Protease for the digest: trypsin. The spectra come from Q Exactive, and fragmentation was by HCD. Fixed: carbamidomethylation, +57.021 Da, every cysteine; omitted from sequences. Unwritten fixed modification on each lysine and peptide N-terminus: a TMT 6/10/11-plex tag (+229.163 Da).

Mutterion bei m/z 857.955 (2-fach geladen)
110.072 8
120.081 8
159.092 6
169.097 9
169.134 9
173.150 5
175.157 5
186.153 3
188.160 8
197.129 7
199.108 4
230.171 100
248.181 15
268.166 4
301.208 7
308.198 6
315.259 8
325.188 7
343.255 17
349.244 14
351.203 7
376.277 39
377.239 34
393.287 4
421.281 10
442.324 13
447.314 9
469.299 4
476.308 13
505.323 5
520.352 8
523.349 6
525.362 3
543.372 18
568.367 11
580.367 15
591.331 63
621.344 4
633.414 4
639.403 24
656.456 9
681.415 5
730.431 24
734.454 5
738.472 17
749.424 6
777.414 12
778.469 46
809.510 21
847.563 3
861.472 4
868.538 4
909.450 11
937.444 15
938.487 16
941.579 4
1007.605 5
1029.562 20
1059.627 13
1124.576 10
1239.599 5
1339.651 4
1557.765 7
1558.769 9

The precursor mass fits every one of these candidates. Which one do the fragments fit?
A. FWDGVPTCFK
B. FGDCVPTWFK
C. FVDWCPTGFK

Answer: C (FVDWCPTGFK).

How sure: confident
Ions assigned:
376.277 y1
523.349 y2
580.367 y3
681.415 y4
778.469 y5
1124.576 y7
1239.599 y8
377.239 b1
476.308 b2
591.331 b3
777.414 b4
937.444 b5
349.244 a1
749.424 a4
909.450 a5
120.081 imm. F
159.092 imm. W
230.171 whole tag